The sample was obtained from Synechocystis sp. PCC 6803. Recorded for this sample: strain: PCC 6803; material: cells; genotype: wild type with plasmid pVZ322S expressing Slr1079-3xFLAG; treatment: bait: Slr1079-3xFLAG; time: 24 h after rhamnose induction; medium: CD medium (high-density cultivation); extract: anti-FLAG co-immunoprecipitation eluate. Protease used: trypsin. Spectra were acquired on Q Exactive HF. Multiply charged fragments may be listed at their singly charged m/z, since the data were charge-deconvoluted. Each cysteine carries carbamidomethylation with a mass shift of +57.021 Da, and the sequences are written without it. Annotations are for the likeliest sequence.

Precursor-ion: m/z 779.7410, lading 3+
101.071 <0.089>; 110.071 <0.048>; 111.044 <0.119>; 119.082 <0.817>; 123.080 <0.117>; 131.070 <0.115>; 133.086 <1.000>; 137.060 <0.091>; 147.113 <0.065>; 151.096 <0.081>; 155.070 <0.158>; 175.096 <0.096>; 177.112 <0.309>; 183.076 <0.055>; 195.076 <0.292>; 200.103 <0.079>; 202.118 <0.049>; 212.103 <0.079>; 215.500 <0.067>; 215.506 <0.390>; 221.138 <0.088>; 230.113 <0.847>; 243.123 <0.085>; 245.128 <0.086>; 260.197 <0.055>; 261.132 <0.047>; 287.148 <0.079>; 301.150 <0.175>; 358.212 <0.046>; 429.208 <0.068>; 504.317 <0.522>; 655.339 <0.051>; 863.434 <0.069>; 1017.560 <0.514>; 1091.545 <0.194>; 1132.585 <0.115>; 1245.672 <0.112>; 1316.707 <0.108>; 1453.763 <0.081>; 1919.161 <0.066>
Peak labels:
ion	m/z
imm(Q)	101.071
imm(H)	110.071
y1	147.113
a2	202.118
b2-H2O	212.103
b2	230.113
y2	260.197
b3	301.150
LPF internal	358.212
b4	429.208
y4	504.317
y9	1017.560
y10	1132.585
y11	1245.672
y12	1316.707
y13	1453.763
Sequence: TQAQVDQLHALDPESSLPFIK
Estimated confidence: firm
Other contenders: -
Mods: none
Calculated monoisotopic mass: 2336.2012 Da
Intensity explained: 40%
Bond coverage: 11 of 20
Protein match: Uroporphyrinogen decarboxylase (hemE, P54224)
Protein positions: 106-126
Taxon: Synechocystis sp.
Precursor neutral mass: 2336.201 Da
Residues whose order the peaks leave open: T1-Q2, V5-L8, P13-L17, P18-F19